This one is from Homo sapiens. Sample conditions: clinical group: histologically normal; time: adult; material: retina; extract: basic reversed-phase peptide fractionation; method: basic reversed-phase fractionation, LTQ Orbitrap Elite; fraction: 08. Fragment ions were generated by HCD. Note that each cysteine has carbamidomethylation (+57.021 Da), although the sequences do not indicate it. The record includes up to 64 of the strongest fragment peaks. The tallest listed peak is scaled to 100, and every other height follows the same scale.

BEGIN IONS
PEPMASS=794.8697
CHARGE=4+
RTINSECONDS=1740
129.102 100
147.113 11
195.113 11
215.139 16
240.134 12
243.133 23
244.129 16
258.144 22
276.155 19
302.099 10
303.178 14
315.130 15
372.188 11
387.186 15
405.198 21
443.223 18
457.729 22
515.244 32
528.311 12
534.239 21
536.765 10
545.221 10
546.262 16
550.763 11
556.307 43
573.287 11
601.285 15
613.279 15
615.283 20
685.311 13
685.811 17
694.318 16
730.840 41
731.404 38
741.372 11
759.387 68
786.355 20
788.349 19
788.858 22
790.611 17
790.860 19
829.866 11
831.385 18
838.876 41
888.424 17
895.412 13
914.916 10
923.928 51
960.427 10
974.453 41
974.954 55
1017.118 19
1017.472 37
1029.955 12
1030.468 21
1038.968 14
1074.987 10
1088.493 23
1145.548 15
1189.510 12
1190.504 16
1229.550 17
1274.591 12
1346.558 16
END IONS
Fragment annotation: y1 (147.113) | y2 (276.155) | y3 (405.198) | y4 (534.239) | y6 (759.387) | y7 (888.424) | y8 (1017.472) | y9 (1145.548) | y9^2 (573.287) | y10 (1274.591) | y12^2 (730.840) | y13^2 (788.349) | y14^2 (838.876) | y15^2 (895.412) | y16^2 (923.928) | y17^2 (974.453) | y18^2 (1038.968) | y21^2 (1189.510) | b2 (244.129) | b3 (372.188) | b4 (443.223) | b5 (556.307) | b8^2 (457.729) | b9^2 (515.244) | b10^2 (550.763) | b11 (1229.550) | b11^2 (615.283) | b13^2 (694.318) | y1-18 (129.102) | y2-18 (258.144) | y3-18 (387.186) | y6-18 (741.372) | y14-18^2 (829.866) | y16-18^2 (914.916) | y18-18^2 (1029.955) | y18-17^2 (1030.468) | b13-18^2 (685.311) | b13-17^2 (685.811) | a5 (528.311) | precursor-17^4 (790.611) | int(LT) (215.139) | int(DDA) (302.099) | int(DQA) (315.130) | int(PKEEE) (613.279) | precursor-17^4+i (790.860) | y17^2+i (974.954)
Sequence: KDQALKDDDAETGLTDGEEKEEPKEEEK, secure
Modified residues: none
Molecular formula: C130H210N34O58
Calculated mass: 3175.4528 Da
Error: -1.0 ppm
Cleavages seen: 23 of 27
Protein match: Synaptotagmin-1 (SYT1, P21579)
Measured neutral mass: 3175.450 Da